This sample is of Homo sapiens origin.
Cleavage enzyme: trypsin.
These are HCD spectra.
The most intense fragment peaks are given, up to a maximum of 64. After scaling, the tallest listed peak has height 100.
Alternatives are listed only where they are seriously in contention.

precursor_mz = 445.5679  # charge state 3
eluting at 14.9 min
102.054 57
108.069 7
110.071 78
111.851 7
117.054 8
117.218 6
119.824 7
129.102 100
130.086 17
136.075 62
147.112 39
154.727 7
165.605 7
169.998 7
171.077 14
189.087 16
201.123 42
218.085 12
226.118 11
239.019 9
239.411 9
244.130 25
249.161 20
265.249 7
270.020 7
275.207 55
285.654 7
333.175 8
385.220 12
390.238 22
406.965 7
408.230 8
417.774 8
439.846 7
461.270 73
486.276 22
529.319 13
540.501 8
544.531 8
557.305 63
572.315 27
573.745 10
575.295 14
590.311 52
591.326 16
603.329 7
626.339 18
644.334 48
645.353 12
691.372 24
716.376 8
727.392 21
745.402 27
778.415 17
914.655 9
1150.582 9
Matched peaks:
102.054: E immonium
129.102: y1-H2O+
130.086: y1-NH3+
147.112: y1+
171.077: int ST-H2O
189.087: int ST
201.123: a2+
244.130: int DK
275.207: y2+
385.220: b3+
390.238: y3+
461.270: y4+
486.276: b4+
557.305: b5+
572.315: y5-H2O+
590.311: y5+
644.334: b6+
691.372: y6+
Shortlist:
1) DIRTASTEADKK [almost certain, 99%]
Error: -1.4 ppm
Matched intensity: 58%
Taxon: Homo sapiens
Neutral mass: 1333.682 Da